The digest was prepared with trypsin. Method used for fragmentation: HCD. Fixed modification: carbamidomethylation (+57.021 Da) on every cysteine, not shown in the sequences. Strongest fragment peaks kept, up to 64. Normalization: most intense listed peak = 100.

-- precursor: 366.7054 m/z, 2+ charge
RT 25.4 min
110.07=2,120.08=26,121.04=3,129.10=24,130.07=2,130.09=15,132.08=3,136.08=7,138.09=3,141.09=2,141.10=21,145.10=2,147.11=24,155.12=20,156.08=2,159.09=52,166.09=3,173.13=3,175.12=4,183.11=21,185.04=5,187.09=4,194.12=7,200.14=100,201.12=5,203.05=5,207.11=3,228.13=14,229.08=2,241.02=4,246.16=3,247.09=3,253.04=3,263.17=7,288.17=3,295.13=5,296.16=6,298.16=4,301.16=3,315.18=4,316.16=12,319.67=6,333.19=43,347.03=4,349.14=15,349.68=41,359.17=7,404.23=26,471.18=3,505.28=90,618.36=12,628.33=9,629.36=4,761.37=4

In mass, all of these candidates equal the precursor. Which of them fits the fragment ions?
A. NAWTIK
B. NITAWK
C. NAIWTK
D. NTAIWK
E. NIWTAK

Answer: B

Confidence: 99%
Ions assigned:
- a2, 200.14
- y4, 505.28
- Imm-W, 159.09
- y2, 333.19
- y3, 404.23
- y1-H2O, 129.10
- y1, 147.11
- y1-NH3, 130.09
- b2, 228.13
- y2-NH3, 316.16
- y5, 618.36
- internal-TAW, 359.17
- y2-H2O, 315.18